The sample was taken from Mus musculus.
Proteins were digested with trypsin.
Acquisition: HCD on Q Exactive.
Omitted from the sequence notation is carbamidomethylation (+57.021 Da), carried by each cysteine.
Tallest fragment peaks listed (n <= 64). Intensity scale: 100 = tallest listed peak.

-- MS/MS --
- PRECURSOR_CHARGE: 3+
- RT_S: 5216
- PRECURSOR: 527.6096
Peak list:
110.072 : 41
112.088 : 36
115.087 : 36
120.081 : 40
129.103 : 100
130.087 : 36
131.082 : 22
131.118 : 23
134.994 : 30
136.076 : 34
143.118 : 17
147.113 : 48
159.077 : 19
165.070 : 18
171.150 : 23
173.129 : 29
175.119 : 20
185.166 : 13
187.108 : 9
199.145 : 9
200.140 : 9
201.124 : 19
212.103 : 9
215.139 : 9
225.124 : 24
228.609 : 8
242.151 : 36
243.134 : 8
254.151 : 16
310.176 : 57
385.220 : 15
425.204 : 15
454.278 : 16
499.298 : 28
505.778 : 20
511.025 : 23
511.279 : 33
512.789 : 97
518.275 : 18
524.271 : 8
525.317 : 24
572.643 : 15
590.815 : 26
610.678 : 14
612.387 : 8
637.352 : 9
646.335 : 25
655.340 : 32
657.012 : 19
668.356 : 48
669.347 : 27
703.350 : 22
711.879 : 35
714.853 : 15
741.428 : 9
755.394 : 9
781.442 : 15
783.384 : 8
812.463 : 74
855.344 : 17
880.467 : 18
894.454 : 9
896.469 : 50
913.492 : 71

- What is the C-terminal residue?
  K (lysine).

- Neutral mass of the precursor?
  From (m/z − 1.00728) × 3 we get 1579.807 Da.

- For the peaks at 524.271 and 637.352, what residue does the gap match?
  The two peaks differ by 113.081; this matches leucine or isoleucine (L/I), residue mass 113.084.

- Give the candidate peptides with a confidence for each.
  ASLESAKQELVDYK
Reliability: 0.99

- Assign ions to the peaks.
  129.103: y1-H2O
310.176: y2
147.113: y1
130.087: y1-NH3
711.879: y12^2
136.076: Imm-Y
655.340: y11^2
590.815: y10^2
646.335: y11-H2O^2
131.082: a2
159.077: b2
254.151: b3-H2O
425.204: y3
755.394: y13^2
637.352: y5
894.454: y7
524.271: y4

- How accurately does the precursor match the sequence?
  The expected m/z is 527.6104, making the error -1.5 ppm.